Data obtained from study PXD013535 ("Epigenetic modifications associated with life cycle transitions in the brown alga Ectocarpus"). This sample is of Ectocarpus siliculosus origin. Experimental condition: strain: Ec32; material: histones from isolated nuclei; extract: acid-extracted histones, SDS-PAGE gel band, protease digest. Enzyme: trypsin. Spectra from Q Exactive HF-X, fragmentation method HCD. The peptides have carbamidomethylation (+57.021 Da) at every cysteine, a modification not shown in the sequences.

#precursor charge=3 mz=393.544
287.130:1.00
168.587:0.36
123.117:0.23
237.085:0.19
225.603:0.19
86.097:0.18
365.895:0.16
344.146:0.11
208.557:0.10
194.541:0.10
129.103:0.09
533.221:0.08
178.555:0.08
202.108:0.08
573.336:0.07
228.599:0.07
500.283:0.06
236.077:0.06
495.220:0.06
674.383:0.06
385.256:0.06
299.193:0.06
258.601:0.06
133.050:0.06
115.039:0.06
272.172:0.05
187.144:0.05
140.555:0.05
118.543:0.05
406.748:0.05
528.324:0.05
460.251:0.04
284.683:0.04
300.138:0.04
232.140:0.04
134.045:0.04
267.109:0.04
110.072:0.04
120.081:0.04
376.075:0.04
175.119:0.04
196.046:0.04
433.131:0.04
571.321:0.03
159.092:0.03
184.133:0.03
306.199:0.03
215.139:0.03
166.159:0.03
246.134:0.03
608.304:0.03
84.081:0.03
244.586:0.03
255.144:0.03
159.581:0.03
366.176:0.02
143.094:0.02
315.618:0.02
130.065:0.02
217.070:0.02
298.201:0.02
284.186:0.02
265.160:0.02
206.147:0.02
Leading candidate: HEVELADLPR (confidence 90%)
Chemical formula: C51H83N15O17; Monoisotopic mass: 1177.6091 Da; Explained intensity: 13%; Cleavages seen: 8 of 9; From protein: DUF4139 domain-containing protein (Esi_0069_0070, D8LRN7); Protein positions: 57-66; Organism: Ectocarpus siliculosus; Measured neutral mass: 1177.610 Da
Fragment matches: 175.119 [y1]; 272.172 [y2]; 385.256 [y3]; 500.283 [y4]; 571.321 [y5]; 267.109 [b2]; 366.176 [b3]; 495.220 [b4]; 608.304 [b5]; 255.144 [y2-NH3]; 86.097 [L/I immonium]; 110.072 [H immonium]